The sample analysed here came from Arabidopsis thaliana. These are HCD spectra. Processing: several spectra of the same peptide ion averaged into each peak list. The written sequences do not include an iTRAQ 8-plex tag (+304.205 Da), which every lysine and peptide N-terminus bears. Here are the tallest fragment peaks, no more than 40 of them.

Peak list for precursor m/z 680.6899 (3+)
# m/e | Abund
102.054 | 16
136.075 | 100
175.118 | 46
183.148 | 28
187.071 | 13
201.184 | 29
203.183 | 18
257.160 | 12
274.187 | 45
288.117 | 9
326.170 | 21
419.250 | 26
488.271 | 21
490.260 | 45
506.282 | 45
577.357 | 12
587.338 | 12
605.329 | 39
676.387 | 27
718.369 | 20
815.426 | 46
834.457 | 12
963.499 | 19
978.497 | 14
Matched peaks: 175.118 [y1], 274.187 [y2], 490.260 [y4], 718.369 [y6], 815.426 [y7], 978.497 [y8], 419.250 [b1], 506.282 [b2], 676.387 [b4], 834.457 [b6], 963.499 [b7], 257.160 [y2-NH3], 488.271 [b2-H2O], 587.338 [b3-H2O], 577.357 [a3], 187.071 [internal GE], 288.117 [internal TGE], 326.170 [internal PLD], 102.054 [imm. E], 136.075 [imm. Y]
Candidate sequences: {"NSVATGEVYPLDSEVR": 0.99}
Modifications: only the fixed ones | Molecular formula: C81[13C]7H142N23[15N]O31 | Monoisotopic mass: 2039.0478 Da | Explained intensity: 83% | Bonds covered: 11 of 15 | Source protein: 3-isopropylmalate dehydratase small subunit 1 (SSU1, Q9ZW85) | Taxon: Arabidopsis thaliana | Residues whose order the peaks leave open: V3-A4, T5-G6, L11-D12, S13-E14